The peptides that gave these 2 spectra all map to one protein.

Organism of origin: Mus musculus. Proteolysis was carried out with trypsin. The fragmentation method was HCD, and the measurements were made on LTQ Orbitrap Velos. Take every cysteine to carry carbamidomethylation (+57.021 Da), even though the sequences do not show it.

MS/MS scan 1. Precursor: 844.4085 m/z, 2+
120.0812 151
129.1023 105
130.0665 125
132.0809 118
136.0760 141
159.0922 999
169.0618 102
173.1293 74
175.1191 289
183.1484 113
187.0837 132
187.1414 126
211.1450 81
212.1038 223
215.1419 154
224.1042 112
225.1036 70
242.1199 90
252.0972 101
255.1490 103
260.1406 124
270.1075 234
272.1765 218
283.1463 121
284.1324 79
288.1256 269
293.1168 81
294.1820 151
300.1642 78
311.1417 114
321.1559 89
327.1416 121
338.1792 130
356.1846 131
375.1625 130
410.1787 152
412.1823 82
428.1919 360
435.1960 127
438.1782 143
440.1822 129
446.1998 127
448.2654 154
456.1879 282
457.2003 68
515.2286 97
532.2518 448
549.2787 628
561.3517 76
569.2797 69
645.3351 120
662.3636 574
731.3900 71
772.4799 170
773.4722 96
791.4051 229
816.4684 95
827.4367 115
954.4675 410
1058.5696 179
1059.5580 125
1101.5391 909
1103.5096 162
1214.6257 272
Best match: EGTWIFYELPNYR
Confidence: 0.99
Identified fragments: 159.0922 [Imm-W] | 1101.5391 [y8] | 549.2787 [y4] | 662.3636 [y5] | 532.2518 [y4-NH3] | 954.4675 [y7] | 175.1191 [y1] | 456.1879 [b4-H2O] | 1214.6257 [y9] | 270.1075 [b3-H2O] | 791.4051 [y6] | 212.1038 [int PN] | 120.0812 [Imm-F] | 136.0760 [Imm-Y] | 338.1792 [y2] | 440.1822 [int FYE] | 435.1960 [y3-NH3] | 283.1463 [int FY-CO] | 645.3351 [y5-NH3] | 311.1417 [int FY] | 183.1484 [int LP-CO] | 169.0618 [b2-H2O] | 321.1559 [y2-NH3] | 211.1450 [int LP]

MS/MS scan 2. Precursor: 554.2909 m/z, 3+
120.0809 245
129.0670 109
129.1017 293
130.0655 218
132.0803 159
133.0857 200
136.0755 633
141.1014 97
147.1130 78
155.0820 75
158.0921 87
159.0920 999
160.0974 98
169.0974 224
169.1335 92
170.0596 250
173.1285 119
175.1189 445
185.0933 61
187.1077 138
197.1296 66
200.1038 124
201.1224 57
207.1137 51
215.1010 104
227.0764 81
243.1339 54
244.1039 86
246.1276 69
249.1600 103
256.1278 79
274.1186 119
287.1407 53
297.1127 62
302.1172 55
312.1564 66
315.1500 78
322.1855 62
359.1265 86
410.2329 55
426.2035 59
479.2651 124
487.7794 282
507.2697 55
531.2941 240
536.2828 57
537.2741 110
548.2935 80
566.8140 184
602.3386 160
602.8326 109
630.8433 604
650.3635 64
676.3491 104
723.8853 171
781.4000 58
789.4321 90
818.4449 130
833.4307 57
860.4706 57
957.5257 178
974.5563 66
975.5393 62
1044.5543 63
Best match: VDWGAASPAIQSFRR
Confidence: 0.99
Identified fragments: 159.0920 [Imm-W] | 630.8433 [y12^2+] | 175.1189 [y1] | 487.7794 [y8^2+] | 120.0809 [Imm-F] | 531.2941 [y9^2+] | 169.0974 [int PA] | 566.8140 [y10^2+] | 957.5257 [y8-NH3] | 723.8853 [y13^2+] | 602.3386 [y11^2+] | 187.1077 [a2] | 200.1038 [int GAA] | 479.2651 [y8-NH3^2+] | 129.0670 [int GA] | 676.3491 [y5-NH3] | 215.1010 [b2] | 160.0974 [Imm-W M+1] | 141.1014 [int PA-CO] | 789.4321 [y6-NH3] | 158.0921 [y1-NH3] | 548.2935 [prec-H2O^3+] | 256.1278 [int ASP] | 974.5563 [y8] | 1044.5543 [y9-NH3] | 185.0933 [int SP] | 781.4000 [y14^2+] | 860.4706 [y7-NH3]

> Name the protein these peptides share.
Gamma-crystallin S (Crygs, O35486).

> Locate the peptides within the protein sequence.
EGTWIFYELPNYR (134-146), VDWGAASPAIQSFRR (161-175).

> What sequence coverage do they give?
16% (28 of 178 residues).